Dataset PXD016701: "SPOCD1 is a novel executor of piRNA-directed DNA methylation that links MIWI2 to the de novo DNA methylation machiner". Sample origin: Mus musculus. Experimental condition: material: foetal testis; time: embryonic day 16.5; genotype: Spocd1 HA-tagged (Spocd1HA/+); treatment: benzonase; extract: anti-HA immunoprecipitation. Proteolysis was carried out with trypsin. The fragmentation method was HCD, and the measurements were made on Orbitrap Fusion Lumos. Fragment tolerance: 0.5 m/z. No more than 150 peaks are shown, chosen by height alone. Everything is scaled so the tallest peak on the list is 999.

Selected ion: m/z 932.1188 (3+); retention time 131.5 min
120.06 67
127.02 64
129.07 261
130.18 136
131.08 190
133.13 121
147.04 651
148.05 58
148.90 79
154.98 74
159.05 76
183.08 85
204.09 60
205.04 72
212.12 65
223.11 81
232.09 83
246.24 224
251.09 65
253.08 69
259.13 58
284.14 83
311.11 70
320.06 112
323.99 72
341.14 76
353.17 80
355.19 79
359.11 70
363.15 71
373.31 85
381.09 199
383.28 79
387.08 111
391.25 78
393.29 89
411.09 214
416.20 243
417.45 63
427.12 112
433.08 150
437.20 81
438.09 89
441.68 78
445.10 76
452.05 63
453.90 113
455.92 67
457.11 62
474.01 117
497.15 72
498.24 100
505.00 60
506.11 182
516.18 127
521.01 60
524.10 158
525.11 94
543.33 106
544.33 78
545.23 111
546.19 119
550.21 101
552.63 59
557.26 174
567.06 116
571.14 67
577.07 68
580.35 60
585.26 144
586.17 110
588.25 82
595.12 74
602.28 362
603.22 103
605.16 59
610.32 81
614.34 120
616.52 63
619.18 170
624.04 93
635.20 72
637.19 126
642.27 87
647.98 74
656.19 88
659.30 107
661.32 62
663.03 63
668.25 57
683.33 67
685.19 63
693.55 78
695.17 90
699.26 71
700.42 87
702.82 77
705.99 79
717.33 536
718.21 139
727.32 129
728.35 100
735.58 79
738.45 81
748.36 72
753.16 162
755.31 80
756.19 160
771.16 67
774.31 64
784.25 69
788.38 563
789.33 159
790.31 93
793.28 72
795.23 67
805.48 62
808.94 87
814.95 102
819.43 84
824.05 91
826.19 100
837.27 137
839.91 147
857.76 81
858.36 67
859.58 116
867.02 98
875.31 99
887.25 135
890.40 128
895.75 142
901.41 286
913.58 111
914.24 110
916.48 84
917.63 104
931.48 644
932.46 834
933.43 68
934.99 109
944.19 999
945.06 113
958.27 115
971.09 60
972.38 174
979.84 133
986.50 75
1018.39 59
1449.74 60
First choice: SYC(cam)LLEAAPGPEGFGLC(cam)ALAN(deam)GEGLVK
Probability: 95%
Modified residues: carbamidomethylation on C3, carbamidomethylation on C17 and deamidation on N21
Elemental formula: C123H192N30O40S2
Calculated monoisotopic mass: 2793.3354 Da
Mass error: -0.3 ppm
Intensity explained: 35%
Bond coverage: 17 of 26
Stretches of unproven order: S1-Y2, E6-A7, P9-G10, P11-G13, F14-C17, G24-L25
Peak labels: y19^2+ 944.19; y1 147.04; y8 788.38; y7 717.33; y6 602.28; y9 901.41; y1-H2O 129.07; y4 416.20; y2 246.24; b3 411.09; b4-H2O 506.11; y10 972.38; b5-H2O 619.18; y8 13C 789.33; b4 524.10; y6-NH3 585.26; y7 13C 718.21; b7 837.27; b5 637.19; y5 545.23; y6 13C 603.22; y17^2+ 867.02; a2 223.11; y3-H2O 341.14; b6-H2O 748.36; y7-H2O 699.26; imm. F 120.06; b2 251.09; y14 1449.74